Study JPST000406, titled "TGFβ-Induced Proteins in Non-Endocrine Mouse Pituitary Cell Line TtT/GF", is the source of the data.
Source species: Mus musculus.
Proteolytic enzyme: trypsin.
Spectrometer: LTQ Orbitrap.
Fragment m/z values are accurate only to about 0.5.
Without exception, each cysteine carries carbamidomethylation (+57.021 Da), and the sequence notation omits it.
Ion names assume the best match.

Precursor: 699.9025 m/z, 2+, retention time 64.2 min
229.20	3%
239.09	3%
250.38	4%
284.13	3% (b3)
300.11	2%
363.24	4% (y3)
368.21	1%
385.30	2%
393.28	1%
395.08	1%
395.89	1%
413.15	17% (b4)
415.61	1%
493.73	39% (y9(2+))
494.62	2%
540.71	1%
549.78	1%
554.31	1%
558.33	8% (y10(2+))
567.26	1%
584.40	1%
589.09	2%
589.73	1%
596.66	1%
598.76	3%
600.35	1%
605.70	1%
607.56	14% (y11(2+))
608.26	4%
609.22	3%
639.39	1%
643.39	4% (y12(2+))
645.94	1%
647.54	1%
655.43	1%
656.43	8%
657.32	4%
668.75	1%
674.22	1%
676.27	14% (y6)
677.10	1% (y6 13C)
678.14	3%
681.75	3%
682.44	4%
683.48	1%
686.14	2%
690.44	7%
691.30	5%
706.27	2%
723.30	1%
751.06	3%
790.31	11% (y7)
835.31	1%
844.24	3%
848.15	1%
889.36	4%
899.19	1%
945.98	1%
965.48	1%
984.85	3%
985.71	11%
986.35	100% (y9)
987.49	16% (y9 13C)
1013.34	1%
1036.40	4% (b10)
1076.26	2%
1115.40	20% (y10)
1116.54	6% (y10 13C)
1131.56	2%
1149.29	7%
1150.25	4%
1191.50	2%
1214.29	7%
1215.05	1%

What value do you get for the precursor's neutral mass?
1397.790 Da, obtained as 2 × (m/z − 1.00728).

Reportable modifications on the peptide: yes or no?
Yes, a heavy SILAC label on K13.

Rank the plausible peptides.
IAVEPVNPSELPK(+6) - 0.99